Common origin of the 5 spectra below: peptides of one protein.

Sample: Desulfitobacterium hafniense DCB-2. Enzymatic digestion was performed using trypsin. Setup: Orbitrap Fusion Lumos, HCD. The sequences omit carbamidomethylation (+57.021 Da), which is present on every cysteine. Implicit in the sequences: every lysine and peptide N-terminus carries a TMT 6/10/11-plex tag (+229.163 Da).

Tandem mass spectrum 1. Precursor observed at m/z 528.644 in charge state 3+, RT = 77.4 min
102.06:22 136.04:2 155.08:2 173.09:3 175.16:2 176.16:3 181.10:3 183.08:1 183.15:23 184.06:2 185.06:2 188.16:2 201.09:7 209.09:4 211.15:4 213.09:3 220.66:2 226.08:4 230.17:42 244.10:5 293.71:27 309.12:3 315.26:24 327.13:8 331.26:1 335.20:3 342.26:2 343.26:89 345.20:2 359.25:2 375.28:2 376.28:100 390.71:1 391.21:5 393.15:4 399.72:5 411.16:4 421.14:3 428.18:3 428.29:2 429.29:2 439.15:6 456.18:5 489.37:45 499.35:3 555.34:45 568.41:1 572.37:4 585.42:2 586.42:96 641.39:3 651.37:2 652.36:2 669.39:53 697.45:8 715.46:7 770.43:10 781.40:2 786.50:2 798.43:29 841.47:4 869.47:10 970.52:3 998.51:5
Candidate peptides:
1. IPDNEAEPIK | 0.99
Fragment matches:
- imm. E, 102.06
- internal EA-CO, 173.09
- internal EA-H2O, 183.08
- internal PI-CO, 183.15
- internal EA, 201.09
- internal PI, 211.15
- internal PD, 213.09
- internal NE-H2O, 226.08
- cleaved tag, 230.17
- internal NE, 244.10
- y3++, 293.71
- a1, 315.26
- internal PDN, 327.13
- b1, 343.26
- y1-NH3, 359.25
- y1, 376.28
- internal PDNE, 456.18
- y2, 489.37
- b3, 555.34
- y3-H2O, 568.41
- y3, 586.42
- a4, 641.39
- b4-H2O, 651.37
- b4-NH3, 652.36
- b4, 669.39
- y4-H2O, 697.45
- y4, 715.46
- a5, 770.43
- b5-NH3, 781.40
- y5, 786.50
- b5, 798.43
- a6, 841.47
- b6, 869.47
- a7, 970.52
- b7, 998.51

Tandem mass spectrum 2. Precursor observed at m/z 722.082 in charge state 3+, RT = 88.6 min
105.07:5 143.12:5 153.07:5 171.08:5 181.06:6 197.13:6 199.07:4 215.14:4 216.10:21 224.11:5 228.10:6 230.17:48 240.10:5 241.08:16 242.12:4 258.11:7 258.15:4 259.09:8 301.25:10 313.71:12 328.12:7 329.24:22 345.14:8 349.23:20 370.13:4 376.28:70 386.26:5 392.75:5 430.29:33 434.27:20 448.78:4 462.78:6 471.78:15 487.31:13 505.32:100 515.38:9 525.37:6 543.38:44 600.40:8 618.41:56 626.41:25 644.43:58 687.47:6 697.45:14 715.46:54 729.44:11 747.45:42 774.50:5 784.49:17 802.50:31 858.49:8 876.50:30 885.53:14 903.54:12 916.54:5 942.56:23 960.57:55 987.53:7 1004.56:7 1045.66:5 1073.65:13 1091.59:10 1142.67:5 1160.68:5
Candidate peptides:
1. VTITASTGLSQEEIEK | 0.99
Fragment matches:
- internal TI-H2O, 197.13
- internal TI, 215.14
- internal SQ, 216.10
- cleaved tag, 230.17
- internal QE-H2O, 240.10
- internal EE-H2O, 241.08
- internal QE, 258.11
- internal GLS, 258.15
- internal EE, 259.09
- a1, 301.25
- b1, 329.24
- internal SQE, 345.14
- y1, 376.28
- b2, 430.29
- y2-H2O, 487.31
- y2, 505.32
- a3, 515.38
- b3-H2O, 525.37
- b3, 543.38
- y3-H2O, 600.40
- y3, 618.41
- b4-H2O, 626.41
- b4, 644.43
- a5, 687.47
- b5-H2O, 697.45
- b5, 715.46
- y4-H2O, 729.44
- y4, 747.45
- a6, 774.50
- b6-H2O, 784.49
- b6, 802.50
- y5-H2O, 858.49
- y5, 876.50
- b7-H2O, 885.53
- b7, 903.54
- b8-H2O, 942.56
- b8, 960.57
- y6-NH3, 987.53
- y6, 1004.56
- a9, 1045.66
- b9, 1073.65
- y7, 1091.59
- b10-H2O, 1142.67
- b10, 1160.68

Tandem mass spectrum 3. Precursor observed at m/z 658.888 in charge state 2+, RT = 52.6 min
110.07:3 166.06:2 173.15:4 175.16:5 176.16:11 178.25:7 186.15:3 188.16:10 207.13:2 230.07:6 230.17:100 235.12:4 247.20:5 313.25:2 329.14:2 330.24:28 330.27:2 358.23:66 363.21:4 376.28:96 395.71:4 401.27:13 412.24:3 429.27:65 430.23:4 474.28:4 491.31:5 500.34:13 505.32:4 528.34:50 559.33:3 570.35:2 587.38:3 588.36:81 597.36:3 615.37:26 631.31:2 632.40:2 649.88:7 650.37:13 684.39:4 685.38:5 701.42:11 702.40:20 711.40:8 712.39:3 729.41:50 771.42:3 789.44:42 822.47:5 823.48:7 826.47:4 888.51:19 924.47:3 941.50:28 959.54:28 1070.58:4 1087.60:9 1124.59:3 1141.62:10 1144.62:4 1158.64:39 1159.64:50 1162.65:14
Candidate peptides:
1. QAVSNPDK | 0.99
Fragment matches:
- cleaved tag, 230.17
- a1, 330.24
- b1, 358.23
- y1, 376.28
- a2, 401.27
- b2-NH3, 412.24
- b2, 429.27
- y2-NH3, 474.28
- y2, 491.31
- a3, 500.34
- b3, 528.34
- y3-H2O, 570.35
- a4, 587.38
- y3, 588.36
- b4-H2O, 597.36
- b4, 615.37
- parent-H2O++, 649.88
- parent-NH3++, 650.37
- y4-H2O, 684.39
- y4-NH3, 685.38
- a5, 701.42
- y4, 702.40
- b5-H2O, 711.40
- b5-NH3, 712.39
- b5, 729.41
- y5-H2O, 771.42
- y5, 789.44
- b6, 826.47
- y6, 888.51
- b7-NH3, 924.47
- b7, 941.50
- y7, 959.54

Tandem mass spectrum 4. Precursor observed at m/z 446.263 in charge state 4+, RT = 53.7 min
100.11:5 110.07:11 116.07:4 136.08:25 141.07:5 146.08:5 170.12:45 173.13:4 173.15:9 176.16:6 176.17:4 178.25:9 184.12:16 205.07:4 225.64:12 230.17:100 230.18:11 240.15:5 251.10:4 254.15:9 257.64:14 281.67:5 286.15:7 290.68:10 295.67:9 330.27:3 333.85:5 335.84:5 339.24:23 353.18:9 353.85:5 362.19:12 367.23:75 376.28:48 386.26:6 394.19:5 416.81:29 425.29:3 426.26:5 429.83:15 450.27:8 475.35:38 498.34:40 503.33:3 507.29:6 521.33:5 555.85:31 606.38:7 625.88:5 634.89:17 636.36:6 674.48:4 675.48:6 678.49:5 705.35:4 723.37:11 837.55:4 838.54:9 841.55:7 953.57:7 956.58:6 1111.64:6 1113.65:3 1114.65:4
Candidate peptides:
1. HM[+15.9949]GTDYKVK | 0.99
Fragment matches:
- imm. H, 110.07
- imm. Y, 136.08
- b1++, 184.12
- internal M[+15.9949]G, 205.07
- cleaved tag, 230.17
- b2++, 257.64
- b3++, 286.15
- a1, 339.24
- b1, 367.23
- y1, 376.28
- b5++, 394.19
- y3++, 416.81
- b2-CH4SO, 450.27
- y2, 475.35
- y4++, 498.34
- b3-CH4SO, 507.29
- internal YK, 521.33
- y5++, 555.85
- y6++, 606.38
- y7-H2O++, 625.88
- y7++, 634.89
- internal DYK, 636.36
- b5-CH4SO, 723.37

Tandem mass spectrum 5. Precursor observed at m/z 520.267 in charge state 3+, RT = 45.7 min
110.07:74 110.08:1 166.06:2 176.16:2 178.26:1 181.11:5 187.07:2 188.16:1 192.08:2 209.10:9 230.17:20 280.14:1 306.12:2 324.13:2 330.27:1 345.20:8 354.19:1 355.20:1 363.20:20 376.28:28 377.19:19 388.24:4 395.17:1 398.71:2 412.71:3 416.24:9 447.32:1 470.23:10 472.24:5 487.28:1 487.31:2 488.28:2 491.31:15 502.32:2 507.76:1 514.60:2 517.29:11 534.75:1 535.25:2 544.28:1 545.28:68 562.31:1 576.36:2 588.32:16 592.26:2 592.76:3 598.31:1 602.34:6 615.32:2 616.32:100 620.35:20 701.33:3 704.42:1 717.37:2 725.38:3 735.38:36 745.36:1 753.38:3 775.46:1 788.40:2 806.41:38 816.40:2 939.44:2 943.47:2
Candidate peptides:
1. DAEAHADEDK | 0.99
Fragment matches:
- imm. H, 110.07
- internal AH-CO, 181.11
- internal AD, 187.07
- internal AH, 209.10
- cleaved tag, 230.17
- internal AHA, 280.14
- internal HAD, 324.13
- b1, 345.20
- y1, 376.28
- b5++, 377.19
- a2, 388.24
- internal AHAD, 395.17
- b6++, 412.71
- b2, 416.24
- b7++, 470.23
- y6++, 472.24
- y2, 491.31
- y7++, 507.76
- a3, 517.29
- b8++, 534.75
- b8++ iso1, 535.25
- b3, 545.28
- a4, 588.32
- b9++, 592.26
- b9++ iso1, 592.76
- b4-H2O, 598.31
- y3-H2O, 602.34
- b4, 616.32
- y3, 620.35
- y4-H2O, 717.37
- a5, 725.38
- y4, 735.38
- b5, 753.38
- y5-H2O, 788.40
- y5, 806.41
- b7, 939.44
- y6, 943.47

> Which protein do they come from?
Chaperone protein DnaK (dnaK, B8FUN4).

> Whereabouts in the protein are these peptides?
QAVSNPDK (57-64), HMGTDYKVK (72-80), VTITASTGLSQEEIEK (470-485), DAEAHADEDK (489-498), IPDNEAEPIK (528-537).

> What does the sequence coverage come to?
Coverage by residue: 53 of 614 (9%).